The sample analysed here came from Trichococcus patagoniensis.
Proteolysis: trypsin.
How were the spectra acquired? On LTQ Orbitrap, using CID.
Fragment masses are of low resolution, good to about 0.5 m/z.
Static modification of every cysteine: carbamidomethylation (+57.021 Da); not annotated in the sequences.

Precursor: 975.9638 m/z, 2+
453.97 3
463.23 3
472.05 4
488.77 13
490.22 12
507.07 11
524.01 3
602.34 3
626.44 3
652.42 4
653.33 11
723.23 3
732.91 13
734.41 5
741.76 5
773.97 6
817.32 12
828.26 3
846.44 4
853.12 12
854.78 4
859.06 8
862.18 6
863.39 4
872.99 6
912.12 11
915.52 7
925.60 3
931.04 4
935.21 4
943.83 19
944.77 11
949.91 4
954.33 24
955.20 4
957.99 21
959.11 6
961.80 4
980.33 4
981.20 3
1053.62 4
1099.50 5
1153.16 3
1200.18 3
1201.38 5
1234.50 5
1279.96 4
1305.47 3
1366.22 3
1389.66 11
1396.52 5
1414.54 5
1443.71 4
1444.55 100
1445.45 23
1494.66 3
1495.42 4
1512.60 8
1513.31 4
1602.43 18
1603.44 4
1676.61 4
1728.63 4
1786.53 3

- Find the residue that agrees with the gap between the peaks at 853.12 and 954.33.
  The separation is 101.21, consistent with threonine (T) at residue mass 101.05.

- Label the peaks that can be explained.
  b5-NH3 = 490.22, b5 = 507.07, y5 = 653.33, a7 = 723.23, y7 = 853.12, y8 = 954.33, y8 M+1 = 955.20, b9-NH3 = 980.33, b13-NH3 = 1396.52, y12 = 1444.55, y12 M+1 = 1445.45, b14-H2O = 1494.66, b14-NH3 = 1495.42, b14 = 1512.60, y14 = 1602.43, y14 M+1 = 1603.44

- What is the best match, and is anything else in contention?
  M[Oxidation]SNGTPFFVTSLDVYEK [very strong]